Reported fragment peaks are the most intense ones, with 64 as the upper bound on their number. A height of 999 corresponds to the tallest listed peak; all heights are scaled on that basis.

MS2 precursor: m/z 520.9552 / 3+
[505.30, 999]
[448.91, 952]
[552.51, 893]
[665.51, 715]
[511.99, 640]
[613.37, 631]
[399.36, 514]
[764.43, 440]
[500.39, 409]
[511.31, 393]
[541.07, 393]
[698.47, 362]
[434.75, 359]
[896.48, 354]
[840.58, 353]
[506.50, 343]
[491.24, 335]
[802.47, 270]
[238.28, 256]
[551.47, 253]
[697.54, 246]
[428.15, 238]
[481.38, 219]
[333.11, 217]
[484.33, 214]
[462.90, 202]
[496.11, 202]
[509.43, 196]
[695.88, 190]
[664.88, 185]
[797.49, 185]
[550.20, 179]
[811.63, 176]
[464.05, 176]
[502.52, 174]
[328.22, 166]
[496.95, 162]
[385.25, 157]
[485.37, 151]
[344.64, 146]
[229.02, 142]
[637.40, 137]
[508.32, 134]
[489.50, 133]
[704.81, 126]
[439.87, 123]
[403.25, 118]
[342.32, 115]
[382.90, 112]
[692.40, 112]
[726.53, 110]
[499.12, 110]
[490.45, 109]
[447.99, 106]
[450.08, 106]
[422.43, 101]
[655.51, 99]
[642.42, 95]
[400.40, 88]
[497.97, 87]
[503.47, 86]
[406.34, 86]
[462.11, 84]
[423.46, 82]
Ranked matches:
  SLHDALC(+57.02)VLAQTVK(+6.02) (prob. 0.99)
Modified residues: carbamidomethylation on C7 and a heavy SILAC label on K14
Formula: C61[13C]6H115N19O21S
Share of listed intensity explained: 38%
Bonds covered: 6 of 13
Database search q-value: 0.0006
From protein: T-complex protein 1 subunit beta (Cct2, P80314)
Position in protein: 389-402
Order taken from the database: S1-L6, Q11-T12, V13-K14
Explained peaks:
y7^2: 382.90
b7^2: 399.36
b8^2: 448.91
y8^2: 462.90
y4: 481.38
b9^2: 505.30
b10^2: 541.07
y5: 552.51
b6: 637.40
b12^2: 655.51
y6: 665.51
y7: 764.43
b7: 797.49
b8: 896.48

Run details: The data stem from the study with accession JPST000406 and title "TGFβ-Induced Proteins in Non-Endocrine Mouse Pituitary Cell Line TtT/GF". Organism: Mus musculus. Experimental condition: strain: TtT/GF; material: cultured cells; silac mix: vehicle (light) and SB431542 TGFβ receptor I inhibitor (heavy); fraction: fraction 22. Peptides were produced with trypsin as the protease. MS used: LTQ Orbitrap. Fragment m/z values are accurate only to about 0.5.